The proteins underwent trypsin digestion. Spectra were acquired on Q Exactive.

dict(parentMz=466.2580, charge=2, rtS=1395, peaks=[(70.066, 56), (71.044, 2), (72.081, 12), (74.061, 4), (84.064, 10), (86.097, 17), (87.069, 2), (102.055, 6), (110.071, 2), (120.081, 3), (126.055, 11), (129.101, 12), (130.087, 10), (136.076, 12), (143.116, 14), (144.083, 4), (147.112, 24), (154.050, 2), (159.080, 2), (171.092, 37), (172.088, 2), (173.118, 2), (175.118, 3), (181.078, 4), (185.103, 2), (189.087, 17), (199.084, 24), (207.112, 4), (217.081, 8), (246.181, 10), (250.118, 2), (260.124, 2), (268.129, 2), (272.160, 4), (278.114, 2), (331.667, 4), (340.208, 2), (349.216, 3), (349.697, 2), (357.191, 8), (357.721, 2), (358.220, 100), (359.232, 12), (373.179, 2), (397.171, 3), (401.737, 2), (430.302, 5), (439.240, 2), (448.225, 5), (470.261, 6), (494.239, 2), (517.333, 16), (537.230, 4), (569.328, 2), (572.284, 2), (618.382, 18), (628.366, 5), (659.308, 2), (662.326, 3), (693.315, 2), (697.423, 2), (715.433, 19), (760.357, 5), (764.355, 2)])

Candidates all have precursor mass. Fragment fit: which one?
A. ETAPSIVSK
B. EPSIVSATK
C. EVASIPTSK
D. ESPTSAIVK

Answer: D (ESPTSAIVK). Count of matched b and y ions: 2 for A, 3 for B, 2 for C and 9 for D.

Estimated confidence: 99%
Peak labels:
- 70.066: Imm-P
- 72.081: Imm-V
- 74.061: Imm-T
- 86.097: Imm-L/I
- 102.055: a1
- 129.101: y1-18
- 130.087: y1-17
- 147.112: y1
- 189.087: a2
- 217.081: b2
- 246.181: y2
- 260.124: int TSA
- 272.160: int SAI
- 349.216: y7-18^2
- 358.220: y7^2
- 397.171: b4-18
- 401.737: y8^2
- 430.302: y4
- 470.261: int PTSAI
- 517.333: y5
- 569.328: int PTSAIV
- 618.382: y6
- 697.423: y7-18
- 715.433: y7